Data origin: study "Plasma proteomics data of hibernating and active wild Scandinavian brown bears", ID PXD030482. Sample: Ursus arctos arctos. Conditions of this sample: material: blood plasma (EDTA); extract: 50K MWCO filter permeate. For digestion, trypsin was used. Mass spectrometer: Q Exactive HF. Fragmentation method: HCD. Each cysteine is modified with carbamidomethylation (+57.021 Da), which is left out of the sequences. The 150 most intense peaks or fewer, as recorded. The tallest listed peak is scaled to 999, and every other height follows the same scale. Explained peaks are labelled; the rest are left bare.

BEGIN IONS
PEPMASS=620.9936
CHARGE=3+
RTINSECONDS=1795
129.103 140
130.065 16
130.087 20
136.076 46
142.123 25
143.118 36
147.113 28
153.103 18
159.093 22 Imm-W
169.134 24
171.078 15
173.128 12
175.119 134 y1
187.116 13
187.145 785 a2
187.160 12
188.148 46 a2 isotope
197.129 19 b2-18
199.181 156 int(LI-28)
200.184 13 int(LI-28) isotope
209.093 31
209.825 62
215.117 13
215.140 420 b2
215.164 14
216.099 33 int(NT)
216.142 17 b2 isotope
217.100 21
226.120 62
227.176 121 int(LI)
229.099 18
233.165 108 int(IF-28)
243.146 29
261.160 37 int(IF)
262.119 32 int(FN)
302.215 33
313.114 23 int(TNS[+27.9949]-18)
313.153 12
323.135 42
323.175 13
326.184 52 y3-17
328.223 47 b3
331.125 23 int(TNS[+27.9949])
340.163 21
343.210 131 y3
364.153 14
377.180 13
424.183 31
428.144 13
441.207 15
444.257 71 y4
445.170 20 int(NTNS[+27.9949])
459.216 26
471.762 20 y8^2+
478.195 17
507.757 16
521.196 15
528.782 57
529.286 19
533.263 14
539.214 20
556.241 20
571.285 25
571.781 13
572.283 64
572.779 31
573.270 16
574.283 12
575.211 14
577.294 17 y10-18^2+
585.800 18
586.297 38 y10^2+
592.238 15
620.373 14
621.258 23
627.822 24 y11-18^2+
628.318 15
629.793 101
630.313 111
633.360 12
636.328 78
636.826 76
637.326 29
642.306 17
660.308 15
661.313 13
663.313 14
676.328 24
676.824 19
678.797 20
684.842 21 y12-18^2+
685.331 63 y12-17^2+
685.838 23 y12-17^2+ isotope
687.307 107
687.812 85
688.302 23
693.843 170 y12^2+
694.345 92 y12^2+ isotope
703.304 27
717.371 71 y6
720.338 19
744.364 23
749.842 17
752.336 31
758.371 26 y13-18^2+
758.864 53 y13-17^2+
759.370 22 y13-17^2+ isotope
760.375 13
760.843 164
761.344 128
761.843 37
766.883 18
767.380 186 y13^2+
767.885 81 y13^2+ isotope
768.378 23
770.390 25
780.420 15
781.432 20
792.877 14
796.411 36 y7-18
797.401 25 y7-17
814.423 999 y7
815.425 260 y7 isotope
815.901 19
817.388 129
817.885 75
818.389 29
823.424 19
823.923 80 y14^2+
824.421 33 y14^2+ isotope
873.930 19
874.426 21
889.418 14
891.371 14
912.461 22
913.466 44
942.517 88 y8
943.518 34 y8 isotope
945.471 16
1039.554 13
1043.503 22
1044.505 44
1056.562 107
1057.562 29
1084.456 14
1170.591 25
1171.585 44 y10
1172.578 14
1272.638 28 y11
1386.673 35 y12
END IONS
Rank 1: TLIFNTNS[+27.9949]KPSWTPAR, probability 85% / something unlisted, probability 15%
Precursor error: +3.2 ppm
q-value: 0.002
Source protein: Ig-like domain-containing protein (A0A452R730)
Protein positions: 48-63
Neutral mass: 1859.959 Da